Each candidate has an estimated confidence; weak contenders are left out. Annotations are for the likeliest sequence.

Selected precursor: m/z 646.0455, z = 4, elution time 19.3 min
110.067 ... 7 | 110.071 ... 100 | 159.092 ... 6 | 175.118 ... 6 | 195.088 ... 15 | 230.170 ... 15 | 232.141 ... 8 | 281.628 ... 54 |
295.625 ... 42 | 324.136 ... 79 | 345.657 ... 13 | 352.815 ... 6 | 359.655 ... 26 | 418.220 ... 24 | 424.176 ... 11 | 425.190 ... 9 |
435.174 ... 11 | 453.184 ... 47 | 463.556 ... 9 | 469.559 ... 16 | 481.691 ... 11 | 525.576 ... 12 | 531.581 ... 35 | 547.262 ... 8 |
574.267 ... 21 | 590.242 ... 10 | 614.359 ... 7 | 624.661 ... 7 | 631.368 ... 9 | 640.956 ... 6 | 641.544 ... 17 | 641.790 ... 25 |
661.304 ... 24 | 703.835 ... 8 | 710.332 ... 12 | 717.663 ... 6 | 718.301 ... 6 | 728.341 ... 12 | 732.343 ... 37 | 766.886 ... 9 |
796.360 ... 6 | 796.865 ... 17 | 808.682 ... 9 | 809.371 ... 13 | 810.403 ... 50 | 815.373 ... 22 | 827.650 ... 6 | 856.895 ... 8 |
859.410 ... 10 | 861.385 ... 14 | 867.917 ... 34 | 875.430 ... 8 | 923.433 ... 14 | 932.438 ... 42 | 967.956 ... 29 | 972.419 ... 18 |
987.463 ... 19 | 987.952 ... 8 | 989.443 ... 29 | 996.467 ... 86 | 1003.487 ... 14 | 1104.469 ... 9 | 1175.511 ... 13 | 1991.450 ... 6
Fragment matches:
imm. H: 110.07
imm. W: 159.09
y1: 175.12
b2: 195.09
tag ion: 230.17
y2: 232.14
b6++: 295.63
b7++: 324.14
b8++: 359.66
y3: 418.22
b9++: 424.18
a5: 425.19
b5-H2O: 435.17
b5: 453.18
b12+++: 469.56
b10++: 481.69
b14+++: 531.58
y4: 547.26
b15+++: 574.27
b6: 590.24
b17+++: 640.96
parent-H2O++++: 641.54
parent-NH3++++: 641.79
y5: 661.30
b12++: 703.84
y17+++: 710.33
b8: 718.30
y6: 732.34
y11++: 766.89
y20+++: 796.36
b14++: 796.87
y12++: 810.40
y21+++: 815.37
y13-NH3++: 859.41
y7: 861.39
y13++: 867.92
y14-H2O++: 923.43
y14++: 932.44
y15++: 967.96
y8-NH3: 972.42
y16-H2O++: 987.46
y16-NH3++: 987.95
y8: 989.44
y16++: 996.47
y9: 1104.47
y10: 1175.51
Candidate peptides:
- HGNSGHGAEDSK[TMT6plex]ADQEANEWGR (confidence 0.99)
Modified residues: a TMT 6/10/11-plex tag on K12; Chemical formula: C102[13C]4H158N35[15N]O40; Monoisotopic mass: 2580.1541 Da; Precursor mass error: -0.5 ppm; Matched intensity: 84%; Cleavages seen: 19 of 21; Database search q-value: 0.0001; Species: Felis catus; Precursor neutral mass: 2580.153 Da; Order not fixed by the main ion series: N3-G5

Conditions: The sample is from Felis catus. Experimental condition: material: kidney medulla. The digesting enzyme was trypsin. The measurements were made on Orbitrap Fusion Lumos.